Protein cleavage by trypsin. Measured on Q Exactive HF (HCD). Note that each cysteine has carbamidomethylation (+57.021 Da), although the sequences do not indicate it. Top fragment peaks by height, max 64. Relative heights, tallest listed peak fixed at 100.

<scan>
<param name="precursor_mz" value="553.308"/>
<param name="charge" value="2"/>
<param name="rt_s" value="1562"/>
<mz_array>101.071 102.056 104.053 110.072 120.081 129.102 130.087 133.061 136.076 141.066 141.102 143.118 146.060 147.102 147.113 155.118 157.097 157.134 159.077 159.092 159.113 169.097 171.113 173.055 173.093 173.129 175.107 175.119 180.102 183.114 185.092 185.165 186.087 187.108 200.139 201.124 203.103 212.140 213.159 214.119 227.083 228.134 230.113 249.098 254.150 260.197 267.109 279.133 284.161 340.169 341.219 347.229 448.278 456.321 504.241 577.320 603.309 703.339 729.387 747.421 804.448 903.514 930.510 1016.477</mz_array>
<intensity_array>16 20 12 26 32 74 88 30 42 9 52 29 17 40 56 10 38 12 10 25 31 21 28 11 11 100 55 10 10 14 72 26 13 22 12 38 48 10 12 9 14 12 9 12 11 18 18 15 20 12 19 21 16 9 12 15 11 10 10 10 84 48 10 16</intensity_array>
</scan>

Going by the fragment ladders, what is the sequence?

Precursor m/z 553.308, charge 2+, neutral mass 1104.601 Da.

y series read C-terminus first; origin at water plus a proton (19.018):
y1 147.113: +128.095 = K
y2 260.197: +113.084 = L/I
y3 347.229: +87.032 = S
y4 448.278: +101.049 = T
y5 577.320: +129.042 = E
y7 747.421: +170.101 = perhaps A + V, or G + L/I (order unknown)
y8 804.448: +57.027 = G
y9 903.514: +99.066 = V
From: last y ion; to: whole peptide (MH+); difference: 202.09 = perhaps A + M, or T + T (order unknown)

The steps fix [gap 202.09]VG[gap 170.101]ETSLK, where a mass stands for residues that they leave open. L is written for L/I.

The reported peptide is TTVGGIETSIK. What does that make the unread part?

Gap 202.09 -> TT (202.095)
Gap 170.101 -> GI (170.106)
The whole peptide comes to 1104.603 Da, against 1104.601 measured.

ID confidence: 99%
Interpreted peaks: 102.06 = immonium E | 129.10 = y1-H2O | 130.09 = y1-NH3 | 147.11 = y1 | 175.11 = a2 | 185.09 = b2-H2O | 203.10 = b2 | 214.12 = VGG internal | 228.13 = GGI internal | 260.20 = y2 | 284.16 = b3-H2O | 347.23 = y3 | 448.28 = y4 | 577.32 = y5 | 747.42 = y7 | 804.45 = y8 | 903.51 = y9